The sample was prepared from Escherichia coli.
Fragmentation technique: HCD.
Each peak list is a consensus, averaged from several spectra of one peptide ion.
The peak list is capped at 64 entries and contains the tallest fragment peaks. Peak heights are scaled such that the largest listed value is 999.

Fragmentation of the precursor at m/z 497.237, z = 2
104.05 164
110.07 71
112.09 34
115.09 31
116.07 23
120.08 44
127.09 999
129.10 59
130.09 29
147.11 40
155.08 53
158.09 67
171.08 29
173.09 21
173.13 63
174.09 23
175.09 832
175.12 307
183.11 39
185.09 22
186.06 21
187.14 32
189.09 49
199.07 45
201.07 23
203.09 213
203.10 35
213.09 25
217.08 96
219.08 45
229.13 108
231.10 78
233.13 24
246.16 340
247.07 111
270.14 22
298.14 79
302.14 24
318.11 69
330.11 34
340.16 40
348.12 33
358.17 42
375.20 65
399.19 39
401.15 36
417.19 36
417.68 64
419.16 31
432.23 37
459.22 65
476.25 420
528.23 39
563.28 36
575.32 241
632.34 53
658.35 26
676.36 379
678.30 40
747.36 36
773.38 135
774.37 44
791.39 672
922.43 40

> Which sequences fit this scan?
  AMDTVTEAR (99%)

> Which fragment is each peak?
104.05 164 M immonium
110.07 71 unassigned
112.09 34 R-NH3 immonium
115.09 31 unassigned
116.07 23 unassigned
120.08 44 unassigned
127.09 999 unassigned
129.10 59 unassigned
130.09 29 unassigned
147.11 40 unassigned
155.08 53 unassigned
158.09 67 y1-NH3
171.08 29 unassigned
173.09 21 unassigned
173.13 63 unassigned
174.09 23 unassigned
175.09 832 a2
175.12 307 y1
183.11 39 unassigned
185.09 22 unassigned
186.06 21 unassigned
187.14 32 unassigned
189.09 49 internal DT-CO
199.07 45 internal DT-H2O
201.07 23 unassigned
203.09 213 b2
203.10 35 internal TE-CO
213.09 25 internal TE-H2O
217.08 96 internal DT
219.08 45 internal MD-CO
229.13 108 y2-NH3
231.10 78 internal TE
233.13 24 unassigned
246.16 340 y2
247.07 111 internal MD
270.14 22 unassigned
298.14 79 unassigned
302.14 24 internal TEA
318.11 69 b3
330.11 34 internal MDT-H2O
340.16 40 unassigned
348.12 33 internal MDT
358.17 42 y3-NH3
375.20 65 y3
399.19 39 unassigned
401.15 36 b4-H2O
417.19 36 internal DTVT
417.68 64 unassigned
419.16 31 b4
432.23 37 unassigned
459.22 65 y4-NH3
476.25 420 y4
528.23 39 unassigned
563.28 36 unassigned
575.32 241 y5
632.34 53 unassigned
658.35 26 y6-H2O
676.36 379 y6
678.30 40 unassigned
747.36 36 unassigned
773.38 135 y7-H2O
774.37 44 y7-NH3
791.39 672 y7
922.43 40 y8